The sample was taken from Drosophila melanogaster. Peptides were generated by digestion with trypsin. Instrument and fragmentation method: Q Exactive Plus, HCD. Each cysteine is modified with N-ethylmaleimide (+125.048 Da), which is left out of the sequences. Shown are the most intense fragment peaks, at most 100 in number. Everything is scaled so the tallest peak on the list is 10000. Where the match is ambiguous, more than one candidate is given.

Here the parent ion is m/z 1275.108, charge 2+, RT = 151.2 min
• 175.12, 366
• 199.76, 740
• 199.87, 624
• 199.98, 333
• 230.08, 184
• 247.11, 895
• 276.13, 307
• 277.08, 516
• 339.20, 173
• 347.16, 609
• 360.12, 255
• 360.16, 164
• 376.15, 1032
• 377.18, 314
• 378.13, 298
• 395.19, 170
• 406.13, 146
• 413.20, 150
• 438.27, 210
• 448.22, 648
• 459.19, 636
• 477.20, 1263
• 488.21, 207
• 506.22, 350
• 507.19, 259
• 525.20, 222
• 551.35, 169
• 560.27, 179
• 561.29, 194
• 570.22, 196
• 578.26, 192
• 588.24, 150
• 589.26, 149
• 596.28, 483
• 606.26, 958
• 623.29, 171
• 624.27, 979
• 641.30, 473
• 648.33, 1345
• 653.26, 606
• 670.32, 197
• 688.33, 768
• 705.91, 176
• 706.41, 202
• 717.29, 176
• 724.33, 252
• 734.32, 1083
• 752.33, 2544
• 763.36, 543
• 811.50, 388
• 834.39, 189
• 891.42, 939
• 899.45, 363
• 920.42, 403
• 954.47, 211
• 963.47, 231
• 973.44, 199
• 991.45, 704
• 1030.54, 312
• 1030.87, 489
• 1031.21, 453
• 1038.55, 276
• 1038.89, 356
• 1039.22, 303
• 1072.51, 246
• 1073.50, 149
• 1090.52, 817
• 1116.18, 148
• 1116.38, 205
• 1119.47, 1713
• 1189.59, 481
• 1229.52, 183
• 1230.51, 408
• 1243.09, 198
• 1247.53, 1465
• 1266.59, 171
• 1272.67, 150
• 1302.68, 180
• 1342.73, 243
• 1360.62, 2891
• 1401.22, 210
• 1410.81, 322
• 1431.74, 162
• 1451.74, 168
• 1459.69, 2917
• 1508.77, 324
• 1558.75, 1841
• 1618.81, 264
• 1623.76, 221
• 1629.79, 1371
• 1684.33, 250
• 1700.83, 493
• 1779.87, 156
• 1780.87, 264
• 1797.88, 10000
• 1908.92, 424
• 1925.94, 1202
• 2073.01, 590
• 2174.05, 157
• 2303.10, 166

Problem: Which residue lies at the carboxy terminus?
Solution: Arginine (R)

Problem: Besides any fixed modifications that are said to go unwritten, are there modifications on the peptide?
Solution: The answer is yes: oxidation on M2.

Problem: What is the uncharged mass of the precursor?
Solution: The expression (m/z − 1.00728) × 2 evaluates to 2548.201 Da.

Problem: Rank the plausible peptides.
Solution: VM(ox)ETFQPAAVVLQCGADSLTGDR
Conf.: 0.99

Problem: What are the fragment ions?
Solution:
ion	m/z
y1	175.12
y4	448.22
y5	561.29
y6	648.33
y7	763.36
y8	834.39
y9	891.42
y10	1119.47
y11	1247.53
y12	1360.62
y13	1459.69
y14	1558.75
y15	1629.79
y16	1700.83
y17	1797.88
y17 2+	899.45
y18	1925.94
y18 2+	963.47
y19	2073.01
y20	2174.05
y21	2303.10
b4	477.20
b5	624.27
b6	752.33
b8	920.42
b9	991.45
b10	1090.52
b11	1189.59
b12	1302.68
y11-H2O	1229.52
y11-NH3	1230.51
y17-H2O	1779.87
y17-NH3	1780.87
y18-NH3	1908.92
y18-H2O 2+	954.47
b4-CH4SO	413.20
b4-H2O	459.19
b5-CH4SO	560.27
b5-H2O	606.26
b6-CH4SO	688.33
b6-H2O	734.32
b9-H2O	973.44
b10-H2O	1072.51
b10-NH3	1073.50
a5	596.28
a6	724.33
precursor-NH3 2+	1266.59
int. ETFQ	506.22
int. M(ox)ETF	525.20
int. PAAVVL	551.35

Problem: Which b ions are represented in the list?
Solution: b4, b5, b6, b8, b9, b10, b11 and b12.

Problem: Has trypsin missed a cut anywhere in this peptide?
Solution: The peptide contains none.

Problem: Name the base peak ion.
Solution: What appears at m/z 1797.88 is y17, namely the last 17 residues (PAAVVLQCGADSLTGDR), charge 1+.

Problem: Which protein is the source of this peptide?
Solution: Histone deacetylase HDAC1 (HDAC1, Q94517), residues 246 to 268; the same sequence is also encoded elsewhere (other genes: 1).